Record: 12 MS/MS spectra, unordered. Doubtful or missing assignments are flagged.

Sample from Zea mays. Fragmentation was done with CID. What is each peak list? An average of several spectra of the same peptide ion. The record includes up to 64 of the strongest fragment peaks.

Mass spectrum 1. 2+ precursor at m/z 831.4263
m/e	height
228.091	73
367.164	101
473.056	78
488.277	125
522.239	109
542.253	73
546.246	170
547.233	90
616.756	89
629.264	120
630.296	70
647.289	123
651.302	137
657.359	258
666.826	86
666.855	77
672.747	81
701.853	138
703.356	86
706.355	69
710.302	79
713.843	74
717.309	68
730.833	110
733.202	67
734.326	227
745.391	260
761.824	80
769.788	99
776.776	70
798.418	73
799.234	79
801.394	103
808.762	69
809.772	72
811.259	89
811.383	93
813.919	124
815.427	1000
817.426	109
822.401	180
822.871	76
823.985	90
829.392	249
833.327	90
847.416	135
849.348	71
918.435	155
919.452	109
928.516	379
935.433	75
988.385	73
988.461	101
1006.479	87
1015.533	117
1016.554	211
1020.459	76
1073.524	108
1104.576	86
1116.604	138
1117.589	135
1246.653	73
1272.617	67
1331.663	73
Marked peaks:
546.246 b7+
629.264 b8-H2O+
647.289 b8+
657.359 y6+
701.853 y15++
734.326 b9+
798.418 y8-NH3+
815.427 y8+
822.401 prec-H2O++
822.871 prec-NH3++
829.392 b10-H2O+
847.416 b10+
918.435 b11+
919.452 b11+ 13C
928.516 y9+
1015.533 y10+
1116.604 y11+
1117.589 y11+ 13C
1272.617 b15-NH3+
1331.663 y14+
Possible sequences:
1. STAASGATSIASGVQTPR (90%)

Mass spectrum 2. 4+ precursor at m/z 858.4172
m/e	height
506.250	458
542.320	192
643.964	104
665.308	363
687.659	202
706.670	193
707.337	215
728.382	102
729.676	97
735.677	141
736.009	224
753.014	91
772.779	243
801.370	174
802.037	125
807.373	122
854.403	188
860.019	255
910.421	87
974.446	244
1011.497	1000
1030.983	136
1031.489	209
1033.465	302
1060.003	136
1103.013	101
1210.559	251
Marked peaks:
506.250 y10++
542.320 y5+
687.659 b21+++
706.670 b22+++
728.382 y7+
735.677 b23+++
736.009 b23+++ 13C
807.373 b25+++
910.421 b19++
974.446 b20++
1011.497 y10+
1030.983 b21++
1031.489 b21++ 13C
1103.013 b23++
1210.559 b25++
Possible sequences:
1. STGQGAKPPTGHQASSPETQLGSSQPGEDAPAVQK (60%)
2. something unlisted (40%)

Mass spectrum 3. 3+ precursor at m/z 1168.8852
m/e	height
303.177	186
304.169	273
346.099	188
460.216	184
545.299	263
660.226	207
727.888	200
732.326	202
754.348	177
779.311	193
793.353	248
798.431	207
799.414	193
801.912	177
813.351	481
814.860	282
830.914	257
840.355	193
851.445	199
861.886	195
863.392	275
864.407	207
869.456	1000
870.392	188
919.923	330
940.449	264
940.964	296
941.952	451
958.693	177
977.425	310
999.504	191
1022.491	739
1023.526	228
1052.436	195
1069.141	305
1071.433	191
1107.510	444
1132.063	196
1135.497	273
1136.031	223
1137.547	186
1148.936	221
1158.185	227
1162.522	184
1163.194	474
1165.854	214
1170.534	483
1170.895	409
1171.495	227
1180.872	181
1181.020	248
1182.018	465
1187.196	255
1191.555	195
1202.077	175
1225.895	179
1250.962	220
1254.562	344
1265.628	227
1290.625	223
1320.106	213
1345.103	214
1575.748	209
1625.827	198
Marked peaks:
303.177 y3+
460.216 internal-SC[Carbamidomethyl]VL
545.299 y5+
798.431 b7+
813.351 y15++
851.445 b8-H2O+
863.392 y8+
864.407 y8+ 13C
869.456 b8+
977.425 y9+
1107.510 y20-H2O++
1163.194 prec-NH3+++
1171.495 y21-H2O++
1290.625 y12+
1345.103 y24-H2O++
Possible sequences:
1. SEILQNLAEFQFSC[Carbamidomethyl]VLYN[Deamidated]GALENAC[Carbamidomethyl]SELGAR (55%)
2. SEILQNLAEFQFSC[Carbamidomethyl]VLYNGALEN[Deamidated]AC[Carbamidomethyl]SELGAR (15%)
3. SEILQN[Deamidated]LAEFQFSC[Carbamidomethyl]VLYNGALENAC[Carbamidomethyl]SELGAR (10%)
4. SEILQNLAEFQ[Deamidated]FSC[Carbamidomethyl]VLYNGALENAC[Carbamidomethyl]SELGAR (5%)
5. something unlisted (15%)

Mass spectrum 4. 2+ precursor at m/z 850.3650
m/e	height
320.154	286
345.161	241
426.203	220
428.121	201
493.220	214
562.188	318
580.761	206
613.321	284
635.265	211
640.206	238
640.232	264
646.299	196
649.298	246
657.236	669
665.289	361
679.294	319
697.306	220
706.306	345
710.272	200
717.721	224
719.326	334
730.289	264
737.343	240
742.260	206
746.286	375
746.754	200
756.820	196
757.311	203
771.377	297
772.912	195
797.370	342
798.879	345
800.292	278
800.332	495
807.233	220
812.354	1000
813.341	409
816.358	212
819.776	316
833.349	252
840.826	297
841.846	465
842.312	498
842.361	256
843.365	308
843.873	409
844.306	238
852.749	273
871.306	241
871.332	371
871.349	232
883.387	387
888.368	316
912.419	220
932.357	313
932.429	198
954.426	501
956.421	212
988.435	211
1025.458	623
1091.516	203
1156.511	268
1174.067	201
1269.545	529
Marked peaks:
635.265 y11++
657.236 b6-H2O+
665.289 y5+
746.286 b7+
800.292 b8-NH3+
812.354 y6+
841.846 prec-NH3++
842.361 prec-NH3++ 13C
871.349 b9-NH3+
883.387 y7+
888.368 b9+
954.426 y8+
1025.458 y9+
1269.545 y11+
Possible sequences:
1. TSNQDEAAAFM[Oxidation]EDVR (90%)

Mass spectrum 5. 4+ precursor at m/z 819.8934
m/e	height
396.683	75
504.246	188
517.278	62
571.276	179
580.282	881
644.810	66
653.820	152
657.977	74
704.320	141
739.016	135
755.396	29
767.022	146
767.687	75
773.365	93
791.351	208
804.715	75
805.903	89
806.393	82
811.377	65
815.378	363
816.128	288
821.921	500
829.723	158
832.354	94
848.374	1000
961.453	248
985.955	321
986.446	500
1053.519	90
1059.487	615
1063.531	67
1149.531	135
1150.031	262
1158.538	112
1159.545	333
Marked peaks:
504.246 y4+
571.276 y11-H2O++
580.282 y11++
644.810 y12-H2O++
653.820 y12++
704.320 y6+
739.016 b22+++
773.365 y7-H2O+
791.351 y7+
805.903 b16++
806.393 b16++ 13C
815.378 prec-H2O++++
848.374 y8+
961.453 y9+
985.955 b20++
986.446 b20++ 13C
1059.487 b21++
1149.531 b23-H2O++
1150.031 b23-NH3++
1158.538 b23++
1159.545 y11+
Possible sequences:
1. TIDRPGSSSHGPGFTLSTGDFPTLGSEANSQR (90%)

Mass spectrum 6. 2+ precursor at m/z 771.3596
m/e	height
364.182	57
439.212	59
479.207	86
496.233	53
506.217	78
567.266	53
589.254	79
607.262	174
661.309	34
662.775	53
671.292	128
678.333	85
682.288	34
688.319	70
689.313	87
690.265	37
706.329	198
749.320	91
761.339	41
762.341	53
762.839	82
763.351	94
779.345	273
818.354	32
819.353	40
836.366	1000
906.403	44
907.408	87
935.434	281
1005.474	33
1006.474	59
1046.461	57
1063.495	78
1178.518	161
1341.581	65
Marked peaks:
364.182 b3+
439.212 y3+
479.207 b4+
506.217 internal-YDQV
567.266 y4+
589.254 b5-H2O+
607.262 b5+
662.775 y11-NH3++
671.292 y11++
678.333 a6+
682.288 y5+
688.319 b6-H2O+
706.329 b6+
761.339 y6-H2O+
762.341 prec-H2O++
762.839 prec-NH3++
763.351 b7+
779.345 y6+
818.354 y7-H2O+
836.366 y7+
935.434 y8+
1046.461 y9-NH3+
1063.495 y9+
1178.518 y10+
1341.581 y11+
Possible sequences:
1. SLYDQVGPDQYEK (99%)

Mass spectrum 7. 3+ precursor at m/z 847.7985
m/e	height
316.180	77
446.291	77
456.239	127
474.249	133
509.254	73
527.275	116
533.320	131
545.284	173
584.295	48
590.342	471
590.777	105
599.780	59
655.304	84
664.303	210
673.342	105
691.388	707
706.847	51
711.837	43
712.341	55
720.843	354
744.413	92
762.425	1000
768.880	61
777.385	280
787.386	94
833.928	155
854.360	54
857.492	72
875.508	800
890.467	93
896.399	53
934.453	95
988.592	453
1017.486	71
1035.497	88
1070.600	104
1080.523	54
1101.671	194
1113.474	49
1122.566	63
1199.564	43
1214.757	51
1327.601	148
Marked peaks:
316.180 b3+
446.291 y4+
456.239 b5-H2O+
474.249 b5+
527.275 b6-H2O+
533.320 y5+
545.284 b6+
584.295 b7-H2O+
590.342 y6+
673.342 b8+
691.388 y7+
744.413 y8-H2O+
762.425 y8+
787.386 b9+
857.492 y9-H2O+
875.508 y9+
934.453 b10+
988.592 y10+
1017.486 b11-H2O+
1035.497 b11+
1101.671 y11+
1214.757 y12+
1327.601 b13+
Possible sequences:
1. TLTSAAGANFTYEILLIATGSSVIK (99%)

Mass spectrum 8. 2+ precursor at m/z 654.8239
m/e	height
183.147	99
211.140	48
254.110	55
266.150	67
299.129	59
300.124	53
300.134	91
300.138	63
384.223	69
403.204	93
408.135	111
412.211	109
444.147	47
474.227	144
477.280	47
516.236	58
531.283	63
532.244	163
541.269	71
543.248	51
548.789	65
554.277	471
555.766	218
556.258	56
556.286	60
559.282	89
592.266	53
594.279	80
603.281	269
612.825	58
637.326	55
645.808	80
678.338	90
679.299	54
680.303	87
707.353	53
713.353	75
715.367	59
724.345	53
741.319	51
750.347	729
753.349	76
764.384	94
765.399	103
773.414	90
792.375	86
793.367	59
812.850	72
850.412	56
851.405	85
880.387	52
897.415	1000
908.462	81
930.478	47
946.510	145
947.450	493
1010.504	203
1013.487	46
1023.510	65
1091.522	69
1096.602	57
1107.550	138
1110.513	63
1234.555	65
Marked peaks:
183.147 internal-PI-CO
211.140 internal-PI
299.129 b3+
384.223 a4+
403.204 y3+
412.211 b4+
531.283 a5+
532.244 y4+
541.269 b5-H2O+
554.277 y9++
559.282 b5+
603.281 y5+
645.808 prec-H2O++
750.347 y6+
880.387 y7-NH3+
897.415 y7+
1010.504 y8+
1107.550 y9+
Possible sequences:
1. SNPIFFAEPMR (99%)

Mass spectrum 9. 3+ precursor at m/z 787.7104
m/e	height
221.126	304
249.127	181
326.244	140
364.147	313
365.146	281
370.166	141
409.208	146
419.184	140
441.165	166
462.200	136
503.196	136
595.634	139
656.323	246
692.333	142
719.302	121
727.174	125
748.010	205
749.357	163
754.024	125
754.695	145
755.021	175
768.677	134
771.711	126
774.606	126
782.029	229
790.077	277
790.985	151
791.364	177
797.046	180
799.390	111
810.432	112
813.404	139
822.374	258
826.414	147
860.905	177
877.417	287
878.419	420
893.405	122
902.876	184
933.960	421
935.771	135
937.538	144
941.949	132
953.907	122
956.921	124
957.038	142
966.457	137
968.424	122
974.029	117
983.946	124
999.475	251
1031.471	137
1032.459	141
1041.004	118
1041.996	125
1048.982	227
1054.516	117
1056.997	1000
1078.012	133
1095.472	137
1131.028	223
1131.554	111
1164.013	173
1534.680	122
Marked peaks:
221.126 a2+
249.127 b2+
364.147 b3+
656.323 y10++
719.302 b6-H2O+
754.024 y18+++
782.029 prec-NH3+++
810.432 y6+
877.417 y14++
933.960 y15++
953.907 b16-NH3++
999.475 y16++
1032.459 b9-H2O+
1054.516 y8+
1056.997 y17++
1534.680 b13-NH3+
Possible sequences:
1. TFDMIEEIAEKEDKEDYKK (90%)

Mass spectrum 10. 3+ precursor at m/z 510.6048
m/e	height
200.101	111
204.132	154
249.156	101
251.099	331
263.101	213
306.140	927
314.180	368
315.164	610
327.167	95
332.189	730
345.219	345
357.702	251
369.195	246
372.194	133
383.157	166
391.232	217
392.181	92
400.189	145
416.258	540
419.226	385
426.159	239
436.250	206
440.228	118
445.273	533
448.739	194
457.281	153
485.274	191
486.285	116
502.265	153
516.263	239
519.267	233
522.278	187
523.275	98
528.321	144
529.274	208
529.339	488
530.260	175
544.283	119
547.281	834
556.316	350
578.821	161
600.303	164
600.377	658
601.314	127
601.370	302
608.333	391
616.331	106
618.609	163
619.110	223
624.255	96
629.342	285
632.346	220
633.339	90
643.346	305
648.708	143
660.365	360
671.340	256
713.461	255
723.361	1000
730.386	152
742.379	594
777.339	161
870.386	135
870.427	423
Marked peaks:
204.132 y2+
306.140 b3+
314.180 y3-H2O+
315.164 y3-NH3+
332.189 y3+
391.232 a4+
392.181 internal-DYI
419.226 b4+
426.159 internal-FDY
445.273 y4+
529.274 b5-H2O+
530.260 b5-NH3+
547.281 b5+
608.333 y5+
643.346 b6-NH3+
660.365 b6+
723.361 y6+
870.427 y7+
Possible sequences:
1. TGFLQLFDYIQGK (99%)

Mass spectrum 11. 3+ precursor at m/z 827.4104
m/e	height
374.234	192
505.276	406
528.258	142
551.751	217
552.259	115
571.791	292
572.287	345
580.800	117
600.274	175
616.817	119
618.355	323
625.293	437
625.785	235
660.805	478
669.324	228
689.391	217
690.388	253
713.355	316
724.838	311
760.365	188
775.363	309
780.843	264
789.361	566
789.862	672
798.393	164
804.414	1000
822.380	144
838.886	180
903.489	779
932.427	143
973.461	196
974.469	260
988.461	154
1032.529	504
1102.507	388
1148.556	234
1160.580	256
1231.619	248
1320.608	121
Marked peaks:
374.234 y3+
505.276 y4+
551.751 b9++
552.259 b9++ 13C
571.791 y10-H2O++
572.287 y10-NH3++
580.800 y10++
600.274 b5+
618.355 y5+
625.293 b10++
625.785 b10++ 13C
660.805 b11++
689.391 y6+
713.355 b6+
724.838 b12++
780.843 b13-NH3++
789.361 b13++
789.862 b13++ 13C
798.393 y20+++
804.414 y7+
838.886 b14++
903.489 y8+
973.461 b8+
988.461 b17++
1032.529 y9+
1102.507 b9+
1160.580 y10+
1231.619 y11+
1320.608 b11+
Possible sequences:
1. SVFEHLPYEFAQEVDALMNLK (99%)

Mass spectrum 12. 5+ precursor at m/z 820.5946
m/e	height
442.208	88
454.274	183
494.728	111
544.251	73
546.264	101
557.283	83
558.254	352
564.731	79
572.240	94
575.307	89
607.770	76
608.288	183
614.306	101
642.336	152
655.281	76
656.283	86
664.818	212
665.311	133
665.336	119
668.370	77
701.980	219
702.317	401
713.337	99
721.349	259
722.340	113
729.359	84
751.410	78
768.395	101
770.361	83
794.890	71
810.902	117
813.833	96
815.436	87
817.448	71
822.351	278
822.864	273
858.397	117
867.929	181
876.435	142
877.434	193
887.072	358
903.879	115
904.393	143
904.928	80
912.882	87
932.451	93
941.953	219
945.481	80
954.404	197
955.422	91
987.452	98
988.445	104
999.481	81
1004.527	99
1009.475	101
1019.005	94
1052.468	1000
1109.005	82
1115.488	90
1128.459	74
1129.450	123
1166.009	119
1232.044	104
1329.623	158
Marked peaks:
442.208 internal-PVNM
454.274 b4+
546.264 y4+
558.254 b10++
607.770 b11++
642.336 b6+
656.283 b12-NH3++
664.818 b12++
665.311 b12++ 13C
701.980 y17+++
702.317 y17+++ 13C
721.349 b13++
729.359 b7+
810.902 b15-NH3++
813.833 y13-NH3++
822.351 y13++
822.864 y13++ 13C
858.397 b8+
867.929 b16-NH3++
876.435 b16++
903.879 y14++
904.393 y14++ 13C
941.953 b17++
954.404 y15++
987.452 b9+
988.445 b9+ 13C
1052.468 y17++
1109.005 y18++
1115.488 b10+
1166.009 y19-NH3++
1329.623 y22++
Possible sequences:
1. TRPVGMSEEQVNLPVNMLPVTYPQSHNYQQDDFHK (90%)